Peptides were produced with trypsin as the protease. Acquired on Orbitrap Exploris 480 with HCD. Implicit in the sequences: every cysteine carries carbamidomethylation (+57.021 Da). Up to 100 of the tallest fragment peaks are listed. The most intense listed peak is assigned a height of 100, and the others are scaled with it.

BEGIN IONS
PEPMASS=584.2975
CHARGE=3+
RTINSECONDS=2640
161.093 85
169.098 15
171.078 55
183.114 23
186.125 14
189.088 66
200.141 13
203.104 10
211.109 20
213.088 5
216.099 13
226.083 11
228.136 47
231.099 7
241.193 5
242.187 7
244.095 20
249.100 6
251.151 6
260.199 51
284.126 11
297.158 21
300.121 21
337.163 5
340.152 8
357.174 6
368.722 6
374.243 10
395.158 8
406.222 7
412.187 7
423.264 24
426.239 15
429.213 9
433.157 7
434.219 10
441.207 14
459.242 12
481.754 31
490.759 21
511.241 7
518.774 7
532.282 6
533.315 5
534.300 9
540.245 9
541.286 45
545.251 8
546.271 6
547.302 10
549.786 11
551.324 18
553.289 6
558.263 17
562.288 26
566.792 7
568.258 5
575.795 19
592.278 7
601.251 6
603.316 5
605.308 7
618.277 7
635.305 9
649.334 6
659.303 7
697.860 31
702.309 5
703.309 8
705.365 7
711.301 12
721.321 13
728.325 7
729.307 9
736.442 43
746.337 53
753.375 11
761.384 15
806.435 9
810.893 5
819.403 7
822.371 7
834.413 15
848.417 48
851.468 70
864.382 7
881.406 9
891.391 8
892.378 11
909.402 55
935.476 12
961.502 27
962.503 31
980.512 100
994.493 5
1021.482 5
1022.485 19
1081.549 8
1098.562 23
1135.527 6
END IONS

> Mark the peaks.
200.141: a2
211.109: b2-NH3
228.136: b2
242.187: y2-H2O
260.199: y2
297.158: internal PAQ
337.163: internal AQH
340.152: b3-NH3
374.243: y3
412.187: internal NEPA
434.219: internal PAQH
547.302: internal PAQHL
549.786: y10++
603.316: y5
649.334: y12++
697.860: y13++
753.375: y14-H2O++
761.384: y7
810.893: y15-NH3++
819.403: y15++
848.417: y8
961.502: y9
962.503: y9 M+1
1098.562: y10

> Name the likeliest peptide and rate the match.
1. INEPAQHLSGTNDNIK (prob. 0.99)

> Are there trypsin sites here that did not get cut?
None were missed.

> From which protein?
Egg protein 80 (E5EVW0), residues 491 to 506 (other genes whose proteins hold it: 1).